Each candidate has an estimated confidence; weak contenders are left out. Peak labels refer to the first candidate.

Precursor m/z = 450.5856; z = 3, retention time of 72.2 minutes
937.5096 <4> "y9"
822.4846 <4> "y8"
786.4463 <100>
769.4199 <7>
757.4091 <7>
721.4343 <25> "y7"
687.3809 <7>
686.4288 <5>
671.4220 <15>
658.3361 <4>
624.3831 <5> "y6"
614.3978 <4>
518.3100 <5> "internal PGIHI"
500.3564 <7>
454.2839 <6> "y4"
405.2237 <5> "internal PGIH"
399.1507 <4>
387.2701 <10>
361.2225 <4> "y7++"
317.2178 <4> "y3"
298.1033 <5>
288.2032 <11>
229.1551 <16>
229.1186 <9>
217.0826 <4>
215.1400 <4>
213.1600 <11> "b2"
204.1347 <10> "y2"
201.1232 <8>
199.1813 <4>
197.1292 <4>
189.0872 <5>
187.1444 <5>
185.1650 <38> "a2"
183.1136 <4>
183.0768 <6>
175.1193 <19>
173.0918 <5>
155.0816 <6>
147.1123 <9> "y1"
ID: IVEADTPGIHIGK
Confidence: 99%
PTMs: none
Chemical formula: C60H100N16O19
Error: -0.1 ppm
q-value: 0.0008
Taxon: Rattus norvegicus
Order not fixed by the main ion series: I1-V2, E3-A4, G8-I9

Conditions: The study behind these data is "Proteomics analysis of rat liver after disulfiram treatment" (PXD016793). Origin (species): Rattus norvegicus. Sample details: strain: Sprague-Dawley; material: liver; treatment: disulfiram; dose: 100 mg/kg body weight; medium: standard diet; time: 12 weeks. Digestion protease: trypsin. Instrument: Q Exactive; fragmentation: HCD.